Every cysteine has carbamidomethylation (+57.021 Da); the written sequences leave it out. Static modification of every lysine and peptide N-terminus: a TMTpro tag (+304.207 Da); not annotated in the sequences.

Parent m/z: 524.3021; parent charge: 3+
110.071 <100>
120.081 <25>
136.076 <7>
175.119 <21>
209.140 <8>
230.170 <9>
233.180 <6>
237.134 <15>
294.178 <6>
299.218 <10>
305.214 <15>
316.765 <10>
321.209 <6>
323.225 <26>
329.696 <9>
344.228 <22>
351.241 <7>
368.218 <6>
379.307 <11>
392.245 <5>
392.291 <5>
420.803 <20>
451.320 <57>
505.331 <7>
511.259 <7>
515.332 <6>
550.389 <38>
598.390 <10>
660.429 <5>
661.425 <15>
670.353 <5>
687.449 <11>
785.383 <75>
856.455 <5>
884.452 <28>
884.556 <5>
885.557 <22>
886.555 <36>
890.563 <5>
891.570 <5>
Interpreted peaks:
ion	m/z
y1	451.320
y2	550.389
y3	687.449
y3++	344.228
b1	392.245
b3	670.353
b4	785.383
b5	884.452
b6++	511.259
a5	856.455
internal-VH-CO	209.140
internal-VH	237.134
imm(H)	110.071
imm(F)	120.081
cleaved tag	305.214
Possible identities:
1) SMFDVHVK | almost certain, 99%
PTMs: only the fixed ones | Calculated mass: 1569.8834 Da | Explained intensity: 60% | Bonds covered: 6 of 7 | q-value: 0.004 | Stretches of unproven order: M2-F3

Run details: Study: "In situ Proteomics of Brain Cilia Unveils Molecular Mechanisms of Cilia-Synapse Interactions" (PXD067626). The sample derives from Mus musculus. The protease used was trypsin. The data were collected using HCD fragmentation.